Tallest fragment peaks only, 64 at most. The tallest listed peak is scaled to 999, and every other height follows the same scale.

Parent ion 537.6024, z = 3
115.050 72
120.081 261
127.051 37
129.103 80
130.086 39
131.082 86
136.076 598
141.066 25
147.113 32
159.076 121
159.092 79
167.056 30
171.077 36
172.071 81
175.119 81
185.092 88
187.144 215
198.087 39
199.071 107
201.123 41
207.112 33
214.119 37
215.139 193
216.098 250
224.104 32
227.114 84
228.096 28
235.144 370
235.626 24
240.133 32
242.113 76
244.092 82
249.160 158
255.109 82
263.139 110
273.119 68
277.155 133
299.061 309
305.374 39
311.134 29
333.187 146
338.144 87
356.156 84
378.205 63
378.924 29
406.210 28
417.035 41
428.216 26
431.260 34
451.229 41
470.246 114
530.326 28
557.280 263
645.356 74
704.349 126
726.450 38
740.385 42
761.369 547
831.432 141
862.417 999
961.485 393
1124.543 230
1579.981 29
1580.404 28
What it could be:
* GGGTTLYVTGFSHGTR | confident, 99%
Chemical formula: C70H107N21O23
Error: +0.3 ppm
From protein: RRM domain-containing protein (BJF96_g998, A0A2J8DWL0)
Residues: 4-19
Taxon: Verticillium dahliae
Precursor neutral mass: 1609.785 Da
Residues the ladder does not order: T5-L6, G14-T15
Fragment annotation:
115.050	b2
120.081	Imm-F
131.082	internal GT-CO
136.076	Imm-Y
141.066	internal GT-H2O
159.076	internal GT
172.071	b3
175.119	y1
187.144	internal TL-CO
198.087	internal GGT-H2O
201.123	internal VT
215.139	internal TL
216.098	internal GGT
227.114	y4-NH3 2+
235.144	internal YV-CO
235.626	y4 2+
249.160	internal LY-CO
255.109	b4-H2O
263.139	internal YV
273.119	b4
277.155	internal LY
333.187	y3
356.156	b5-H2O
378.205	internal TLY
470.246	y4
557.280	y5
704.349	y6
761.369	y7
862.417	y8
961.485	y9
1124.543	y10

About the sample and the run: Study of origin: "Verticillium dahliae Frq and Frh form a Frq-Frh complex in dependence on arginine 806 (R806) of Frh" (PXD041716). Taxon: Verticillium dahliae JR2. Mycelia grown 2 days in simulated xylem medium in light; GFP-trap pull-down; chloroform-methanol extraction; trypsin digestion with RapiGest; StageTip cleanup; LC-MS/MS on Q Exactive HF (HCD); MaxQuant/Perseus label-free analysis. Conditions of this sample: strain: JR2; material: mycelium; medium: simulated xylem medium; time: 2 days; extract: GFP pull-down eluate. Proteolysis: trypsin. Instrument of acquisition: Q Exactive HF. Fragment m/z values are singly charged equivalents where a charge could be assigned, and as recorded otherwise.